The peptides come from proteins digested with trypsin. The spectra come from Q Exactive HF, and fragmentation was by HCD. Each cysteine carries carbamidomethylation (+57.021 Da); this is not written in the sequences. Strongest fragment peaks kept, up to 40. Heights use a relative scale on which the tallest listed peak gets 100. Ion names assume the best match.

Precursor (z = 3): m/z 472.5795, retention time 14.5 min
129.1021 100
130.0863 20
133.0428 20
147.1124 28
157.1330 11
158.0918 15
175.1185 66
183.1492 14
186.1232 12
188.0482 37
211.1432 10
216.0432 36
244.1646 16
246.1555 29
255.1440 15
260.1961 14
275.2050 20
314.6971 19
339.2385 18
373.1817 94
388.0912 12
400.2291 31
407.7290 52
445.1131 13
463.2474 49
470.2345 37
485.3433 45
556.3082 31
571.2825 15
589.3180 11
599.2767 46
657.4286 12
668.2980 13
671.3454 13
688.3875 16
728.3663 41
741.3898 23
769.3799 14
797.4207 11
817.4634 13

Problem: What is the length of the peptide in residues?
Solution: 12 residues.

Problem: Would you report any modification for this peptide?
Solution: No.

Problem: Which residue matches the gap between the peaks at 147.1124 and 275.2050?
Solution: Gap: 128.0926 | Match: lysine (K) | Residue mass: 128.0950

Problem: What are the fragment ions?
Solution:
147.1124: y1
275.2050: y2
485.3433: y4
657.4286: y6
817.4634: y7
373.1817: b3
470.2345: b4
599.2767: b5
129.1021: y1-H2O
130.0863: y1-NH3
400.2291: y7-H2O²⁺
571.2825: y10-NH3²⁺
339.2385: internal PLK
133.0428: Imm-C(cam)

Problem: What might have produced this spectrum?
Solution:
- RTDPECTAPLKK | confident

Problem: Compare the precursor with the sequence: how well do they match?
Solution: Expected m/z 472.5819; deviation -5.1 ppm.

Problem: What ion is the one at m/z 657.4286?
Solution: The ion y6 gives the peak at m/z 657.4286; it corresponds to the last 6 residues (TAPLKK), charge 1+.